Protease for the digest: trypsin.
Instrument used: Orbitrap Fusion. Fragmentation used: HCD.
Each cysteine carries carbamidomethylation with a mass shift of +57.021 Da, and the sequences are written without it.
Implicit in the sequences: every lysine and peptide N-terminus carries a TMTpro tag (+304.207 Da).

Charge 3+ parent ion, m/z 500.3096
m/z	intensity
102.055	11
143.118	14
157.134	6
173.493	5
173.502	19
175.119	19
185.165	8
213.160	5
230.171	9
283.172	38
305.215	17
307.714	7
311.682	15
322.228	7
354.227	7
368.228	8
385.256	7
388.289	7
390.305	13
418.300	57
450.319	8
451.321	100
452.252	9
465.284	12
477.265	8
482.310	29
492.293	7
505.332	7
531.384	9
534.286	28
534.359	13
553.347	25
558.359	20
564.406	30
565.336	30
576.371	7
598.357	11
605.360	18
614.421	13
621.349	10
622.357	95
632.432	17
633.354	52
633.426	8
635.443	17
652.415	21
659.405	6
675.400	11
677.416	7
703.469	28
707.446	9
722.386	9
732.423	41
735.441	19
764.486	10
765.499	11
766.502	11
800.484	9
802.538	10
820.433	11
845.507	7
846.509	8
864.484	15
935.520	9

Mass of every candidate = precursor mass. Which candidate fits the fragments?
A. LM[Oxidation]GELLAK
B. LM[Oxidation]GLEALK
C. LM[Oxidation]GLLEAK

Choose B, LM[Oxidation]GLEALK.

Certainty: very high
Matched peaks: 451.321 [y1] | 564.406 [y2] | 635.443 [y3] | 764.486 [y4] | 418.300 [b1] | 565.336 [b2] | 622.357 [b3] | 735.441 [b4] | 864.484 [b5] | 935.520 [b6] | 558.359 [b3-CH4SO] | 800.484 [b5-CH4SO] | 390.305 [a1] | 707.446 [a4] | 102.055 [imm(E)] | 305.215 [cleaved tag]
Looks chimeric with: GDGVVLVAPPLR [z=3] - 175.119 [y1] | 385.256 [y3] | 477.265 [b2] | 482.310 [y4] | 534.286 [b3] | 553.347 [y5] | 633.354 [b4] | 652.415 [y6] | 732.423 [b5] | 765.499 [y7] | 845.507 [b6]